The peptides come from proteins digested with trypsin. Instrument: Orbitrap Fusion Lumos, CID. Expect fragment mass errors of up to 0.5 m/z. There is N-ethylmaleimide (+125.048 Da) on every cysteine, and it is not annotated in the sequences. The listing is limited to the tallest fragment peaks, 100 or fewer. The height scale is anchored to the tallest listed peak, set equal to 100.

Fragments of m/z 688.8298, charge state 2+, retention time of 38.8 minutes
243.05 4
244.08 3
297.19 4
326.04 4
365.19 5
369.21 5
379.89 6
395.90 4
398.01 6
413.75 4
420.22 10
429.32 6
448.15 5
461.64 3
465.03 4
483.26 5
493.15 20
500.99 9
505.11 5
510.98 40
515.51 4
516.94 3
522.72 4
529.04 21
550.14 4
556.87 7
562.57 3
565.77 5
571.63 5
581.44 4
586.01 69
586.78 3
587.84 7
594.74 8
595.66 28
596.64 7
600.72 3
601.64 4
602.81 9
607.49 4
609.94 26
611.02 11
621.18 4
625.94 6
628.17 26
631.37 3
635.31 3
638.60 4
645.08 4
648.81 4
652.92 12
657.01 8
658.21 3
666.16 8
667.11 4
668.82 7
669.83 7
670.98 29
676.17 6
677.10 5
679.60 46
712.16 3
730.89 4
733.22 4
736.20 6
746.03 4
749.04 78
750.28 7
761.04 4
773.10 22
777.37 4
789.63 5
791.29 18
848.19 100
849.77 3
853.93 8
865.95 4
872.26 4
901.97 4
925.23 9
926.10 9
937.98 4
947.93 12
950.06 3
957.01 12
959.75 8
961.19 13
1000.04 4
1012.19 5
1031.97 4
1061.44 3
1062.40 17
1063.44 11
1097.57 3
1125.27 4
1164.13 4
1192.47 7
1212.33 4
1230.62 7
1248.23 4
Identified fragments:
- 848.19: y6
- 749.04: y5
- 586.01: y4
- 679.60: prec-H2O++
- 510.98: b5-H2O
- 595.66: y9++
- 609.94: b6-H2O
- 628.17: b6
- 773.10: b7-H2O
- 529.04: b5
- 791.29: b7
- 1062.40: y8
- 961.19: y7
- 1063.44: y8 isotope
- 611.02: b6-H2O isotope
- 500.99: a5
- 398.01: b4-H2O
- 1212.33: b10-H2O
Shortlist:
1) EGQTIVYPCNK (0.99)
PTMs: only the fixed ones; Theoretical neutral mass: 1375.6442 Da; Error: +0.6 ppm; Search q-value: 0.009; Measured neutral mass: 1375.645 Da